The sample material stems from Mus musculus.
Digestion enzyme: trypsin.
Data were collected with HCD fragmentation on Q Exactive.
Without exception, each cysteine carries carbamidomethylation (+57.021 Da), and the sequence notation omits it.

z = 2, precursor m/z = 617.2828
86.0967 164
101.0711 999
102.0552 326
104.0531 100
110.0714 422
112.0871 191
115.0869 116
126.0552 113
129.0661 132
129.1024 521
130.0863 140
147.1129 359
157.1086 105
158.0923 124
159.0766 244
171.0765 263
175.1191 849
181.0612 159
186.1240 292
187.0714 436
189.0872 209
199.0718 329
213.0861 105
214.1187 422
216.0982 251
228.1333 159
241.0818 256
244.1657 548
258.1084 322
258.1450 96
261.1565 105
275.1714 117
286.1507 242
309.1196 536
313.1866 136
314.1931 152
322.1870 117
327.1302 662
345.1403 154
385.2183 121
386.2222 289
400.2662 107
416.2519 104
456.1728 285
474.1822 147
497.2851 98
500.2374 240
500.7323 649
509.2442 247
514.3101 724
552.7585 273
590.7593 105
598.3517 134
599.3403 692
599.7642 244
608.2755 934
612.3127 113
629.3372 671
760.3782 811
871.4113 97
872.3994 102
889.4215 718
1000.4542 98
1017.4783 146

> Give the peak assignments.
{"y1 +K": 147.1129, "y2 +P": 244.1657, "y3 +R": 400.2662, "y4 +N": 514.3101, "y5 +D": 629.3372, "y6 +M": 760.3782, "y7 +E": 889.4215, "y8 +Q": 1017.4783, "y8++": 509.2442, "y9++ +S": 552.7585, "b3 +ESQ": 345.1403, "b4 +E": 474.1822, "y1-H2O": 129.1024, "y1-NH3": 130.0863, "y4-NH3": 497.2851, "y5-NH3": 612.3127, "y7-H2O": 871.4113, "y7-NH3": 872.3994, "y8-NH3": 1000.4542, "y8-H2O++": 500.2374, "y8-NH3++": 500.7323, "b2-H2O": 199.0718, "b3-H2O": 327.1302, "b4-H2O": 456.1728, "a1": 102.0552, "a2": 189.0872, "precursor-H2O++": 608.2755, "internal-SQ": 216.0982, "internal-QE": 258.1084, "imm Q": 101.0711, "imm M": 104.0531, "imm R-NH3": 112.0871}

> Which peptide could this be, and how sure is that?
1. ESQEMDNRPK (confidence 99%)

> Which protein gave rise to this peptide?
Adaptin ear-binding coat-associated protein 1 (Necap1, Q9CR95), residues 139 to 148.

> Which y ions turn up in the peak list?
y1, y2, y3, y4, y5, y6, y7, y8 and y9.